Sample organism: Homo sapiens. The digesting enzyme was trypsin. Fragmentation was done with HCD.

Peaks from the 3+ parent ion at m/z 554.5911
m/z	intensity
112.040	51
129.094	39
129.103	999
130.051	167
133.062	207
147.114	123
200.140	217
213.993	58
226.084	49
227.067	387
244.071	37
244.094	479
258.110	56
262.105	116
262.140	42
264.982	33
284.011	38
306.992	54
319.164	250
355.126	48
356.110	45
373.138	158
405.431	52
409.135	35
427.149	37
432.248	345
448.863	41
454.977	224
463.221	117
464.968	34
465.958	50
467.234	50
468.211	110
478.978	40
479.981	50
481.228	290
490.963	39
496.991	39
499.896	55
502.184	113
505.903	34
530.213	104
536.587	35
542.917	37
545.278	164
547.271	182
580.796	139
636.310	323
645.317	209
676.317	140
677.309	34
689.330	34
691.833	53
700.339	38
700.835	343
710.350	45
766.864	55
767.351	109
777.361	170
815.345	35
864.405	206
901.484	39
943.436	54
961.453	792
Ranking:
  [+42.0106]-SDQEAKPSTEDLGDK [almost certain]
PTMs: acetylation on the N-terminus
Calculated monoisotopic mass: 1660.7428 Da
Error: +5.2 ppm
Intensity explained: 76%
Source protein: Small ubiquitin-related modifier 1 (SUMO1, P63165)
Location: 2-16
Protein's organism: Homo sapiens
Residues the ladder does not order: D2-Q3
Ion assignments: 129.103 (y1-H2O), 130.051 (b1), 147.114 (y1), 200.140 (int. AK), 227.067 (b2-H2O), 244.094 (int. DQ), 258.110 (int. QE), 262.140 (y2), 319.164 (y3), 355.126 (b3-H2O), 356.110 (b3-NH3), 373.138 (b3), 432.248 (y4), 481.228 (y9++), 502.184 (b4), 530.213 (int. PSTED), 545.278 (y10++), 547.271 (y5), 580.796 (y11++), 636.310 (y12-H2O++), 645.317 (y12++), 676.317 (y6), 700.339 (y13-H2O++), 700.835 (y13-NH3++), 766.864 (y14++), 777.361 (y7), 864.405 (y8), 943.436 (y9-H2O), 961.453 (y9)